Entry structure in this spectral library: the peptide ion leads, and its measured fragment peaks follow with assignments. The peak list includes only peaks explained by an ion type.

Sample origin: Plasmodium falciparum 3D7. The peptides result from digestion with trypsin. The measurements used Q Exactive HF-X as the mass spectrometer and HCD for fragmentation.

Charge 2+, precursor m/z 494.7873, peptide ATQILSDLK
84.045 12 imm Q-NH3
84.082 29 imm K-NH3
86.097 100 imm L/I
101.072 19 imm Q
129.103 51 y1-H2O
260.198 17 y2
283.142 9 b3-H2O
301.151 5 b3
316.150 4 LSD internal
375.222 3 y3
462.259 10 y4
575.343 14 y5
688.424 13 y6
799.451 7 y7-NH3
816.473 5 y7
Assignment confidence: firm, 99%

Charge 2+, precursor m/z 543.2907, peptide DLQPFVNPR
84.045 20 imm Q-NH3
86.097 100 imm L/I
88.040 7 a1
101.072 46 imm Q
120.081 17 imm F
175.120 34 y1
201.124 62 a2
229.120 21 b2
272.172 10 y2
357.176 5 b3
386.217 11 y3
485.283 5 y4
632.353 13 y5
729.408 87 y6
840.443 5 y7-NH3
Assignment confidence: firm, 99%

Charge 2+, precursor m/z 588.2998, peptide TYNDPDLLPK
84.082 32 imm K-NH3
86.097 74 imm L/I
87.056 9 imm N
88.040 6 imm D
129.103 52 y1-H2O
136.076 63 imm Y
147.113 26 y1
237.124 100 a2
244.166 43 y2
265.118 17 b2
326.171 9 PDL internal
357.250 5 y3
439.257 6 PDLL internal
470.330 3 y4
682.420 21 y6
911.481 16 y8
Assignment confidence: firm, 99%

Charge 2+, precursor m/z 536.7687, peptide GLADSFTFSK
84.082 13 imm K-NH3
86.097 100 imm L/I
88.040 8 imm D
120.081 42 imm F
143.118 100 a2
171.113 43 b2
381.212 8 y3
482.261 8 y4
629.337 3 y5
716.367 12 y6
831.391 10 y7
902.431 21 y8
Assignment confidence: firm, 99%

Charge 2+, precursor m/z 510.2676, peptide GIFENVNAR
72.082 6 imm V
86.097 100 imm L/I
120.081 23 imm F
143.118 18 a2
360.197 1 y3
459.269 2 y4
573.312 9 y5
702.350 7 y6
849.421 7 y7
Assignment confidence: firm, 99%